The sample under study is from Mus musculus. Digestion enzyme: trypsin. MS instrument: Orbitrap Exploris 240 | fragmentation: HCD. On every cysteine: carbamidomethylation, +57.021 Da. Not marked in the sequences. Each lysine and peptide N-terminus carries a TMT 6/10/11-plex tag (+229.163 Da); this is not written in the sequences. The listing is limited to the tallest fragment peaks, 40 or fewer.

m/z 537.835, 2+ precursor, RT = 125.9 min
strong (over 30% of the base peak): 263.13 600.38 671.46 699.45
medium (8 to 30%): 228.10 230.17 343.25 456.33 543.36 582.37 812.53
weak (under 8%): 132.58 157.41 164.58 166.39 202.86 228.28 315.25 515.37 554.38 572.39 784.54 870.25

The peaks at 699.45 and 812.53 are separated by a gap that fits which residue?
The spacing comes out at 113.08. That corresponds to leucine or isoleucine (L/I), residue mass 113.08.

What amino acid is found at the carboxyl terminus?
Phenylalanine (F)

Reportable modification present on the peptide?
No.

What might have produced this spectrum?
LLSGVLPF - almost certain, 99%

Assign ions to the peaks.
263.13 [y2] | 343.25 [b1] | 456.33 [b2] | 543.36 [b3] | 600.38 [b4] | 699.45 [b5] | 812.53 [b6] | 582.37 [b4-H2O] | 315.25 [a1] | 515.37 [a3] | 572.39 [a4] | 671.46 [a5] | 784.54 [a6] | 230.17 [whole tag]

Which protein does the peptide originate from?
Nesprin-1 (Syne1, Q6ZWR6), residues 6335 to 6342.

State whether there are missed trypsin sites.
It has none.

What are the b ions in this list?
b1, b2, b3, b4, b5 and b6.